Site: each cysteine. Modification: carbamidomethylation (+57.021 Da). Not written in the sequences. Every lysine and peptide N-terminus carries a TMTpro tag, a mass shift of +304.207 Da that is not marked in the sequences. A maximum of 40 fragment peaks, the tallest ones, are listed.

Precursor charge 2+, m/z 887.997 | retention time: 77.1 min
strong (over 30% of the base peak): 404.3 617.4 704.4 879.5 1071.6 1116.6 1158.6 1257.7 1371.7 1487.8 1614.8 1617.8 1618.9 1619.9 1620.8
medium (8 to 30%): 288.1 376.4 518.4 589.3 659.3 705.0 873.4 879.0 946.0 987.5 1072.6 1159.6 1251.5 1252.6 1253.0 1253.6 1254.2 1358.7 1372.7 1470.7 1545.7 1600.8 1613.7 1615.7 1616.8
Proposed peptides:
* VNVSPSVELEELR	0.99
Modified residues: only the fixed ones; Calculated monoisotopic mass: 1773.9797 Da; Protein match: AAA ATPase forming ring-shaped complexes (arc, A0A291Q4L0); Residues: 121-133; Neutral mass: 1773.979 Da; Stretches of unproven order: P5-V7, L9-E10
Ion assignments: y2 = 288.1; a1 = 376.4; b1 = 404.3; b2 = 518.4; a3 = 589.3; b3 = 617.4; y5 = 659.3; b4 = 704.4; prec-H2O^2 = 879.0; b7 = 987.5; y9 = 1071.6; y9+i = 1072.6; b8 = 1116.6; y10 = 1158.6; y10+i = 1159.6; y11 = 1257.7; b10 = 1358.7; y12 = 1371.7; y12+i = 1372.7; b11-NH3 = 1470.7; b11 = 1487.8; b12 = 1600.8

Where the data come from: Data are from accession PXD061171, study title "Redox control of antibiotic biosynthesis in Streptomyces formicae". The biological material was derived from Streptomyces formicae. Digestion protease: trypsin. Which instrument and fragmentation? Orbitrap Eclipse and CID. Fragments were measured at unit resolution, so match them within 0.5 m/z.